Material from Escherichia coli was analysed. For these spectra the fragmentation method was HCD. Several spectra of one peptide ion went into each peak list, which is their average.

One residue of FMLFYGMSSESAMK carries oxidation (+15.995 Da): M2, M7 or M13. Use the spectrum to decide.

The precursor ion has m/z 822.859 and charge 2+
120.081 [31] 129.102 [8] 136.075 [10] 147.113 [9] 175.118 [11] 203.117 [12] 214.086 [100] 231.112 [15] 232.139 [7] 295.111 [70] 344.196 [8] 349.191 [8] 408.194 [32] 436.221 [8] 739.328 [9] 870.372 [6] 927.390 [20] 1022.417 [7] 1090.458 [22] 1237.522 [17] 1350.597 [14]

The modification lies on M2, hence FM(+15.99)LFYGMSSESAMK. Localization to M2 is in line with b2 at 295.111, b3 at 408.194 and y10 at 1090.458; localization to M7 is not. A modification at M2 accounts for b2 at 295.111, b3 at 408.194 and y10 at 1090.458, whereas one at M13 does not.

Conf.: confident
Labelled peaks:
120.081 immonium F
129.102 y1-H2O
136.075 immonium Y
147.113 y1
231.112 b2-CH4SO
295.111 b2
344.196 b3-CH4SO
349.191 y3
408.194 b3
436.221 y4
739.328 y7
870.372 y8
927.390 y9
1090.458 y10
1237.522 y11
1350.597 y12